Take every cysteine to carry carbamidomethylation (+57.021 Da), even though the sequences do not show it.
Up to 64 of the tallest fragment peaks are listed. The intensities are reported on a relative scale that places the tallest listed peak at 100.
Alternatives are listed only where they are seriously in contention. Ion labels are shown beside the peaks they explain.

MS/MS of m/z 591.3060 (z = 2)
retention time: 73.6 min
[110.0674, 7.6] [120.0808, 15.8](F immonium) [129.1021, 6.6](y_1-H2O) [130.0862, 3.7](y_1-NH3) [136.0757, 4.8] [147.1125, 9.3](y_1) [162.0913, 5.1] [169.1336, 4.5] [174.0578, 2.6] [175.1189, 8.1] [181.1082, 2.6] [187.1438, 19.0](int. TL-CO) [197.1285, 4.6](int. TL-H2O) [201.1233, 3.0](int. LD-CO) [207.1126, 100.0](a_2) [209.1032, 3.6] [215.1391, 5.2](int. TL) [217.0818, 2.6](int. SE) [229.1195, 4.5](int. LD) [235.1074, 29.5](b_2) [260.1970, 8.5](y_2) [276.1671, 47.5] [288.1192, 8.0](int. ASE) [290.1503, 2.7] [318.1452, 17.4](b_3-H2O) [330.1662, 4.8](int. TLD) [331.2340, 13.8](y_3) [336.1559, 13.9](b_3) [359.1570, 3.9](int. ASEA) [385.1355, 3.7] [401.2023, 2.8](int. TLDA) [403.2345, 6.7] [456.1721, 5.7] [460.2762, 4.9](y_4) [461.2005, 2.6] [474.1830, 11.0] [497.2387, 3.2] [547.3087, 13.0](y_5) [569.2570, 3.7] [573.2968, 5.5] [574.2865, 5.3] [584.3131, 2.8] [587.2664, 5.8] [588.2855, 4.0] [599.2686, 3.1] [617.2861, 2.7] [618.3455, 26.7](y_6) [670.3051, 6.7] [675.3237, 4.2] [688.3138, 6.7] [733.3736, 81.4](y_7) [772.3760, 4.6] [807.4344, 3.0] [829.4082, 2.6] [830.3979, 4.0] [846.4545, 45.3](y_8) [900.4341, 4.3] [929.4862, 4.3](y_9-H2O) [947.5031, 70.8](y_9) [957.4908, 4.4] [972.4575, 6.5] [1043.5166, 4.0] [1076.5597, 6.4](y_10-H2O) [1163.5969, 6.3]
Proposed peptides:
1) SFTLDASEALK	0.99
Formula: C52H84N12O19
Calculated monoisotopic mass: 1180.5976 Da
Precursor mass error: -0.1 ppm
Bond coverage: 9 of 10
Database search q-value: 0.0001
Order not shown by the fragments: S1-F2

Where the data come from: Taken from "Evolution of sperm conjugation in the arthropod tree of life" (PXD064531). Digested with trypsin. Acquisition instrument: Orbitrap Fusion Lumos.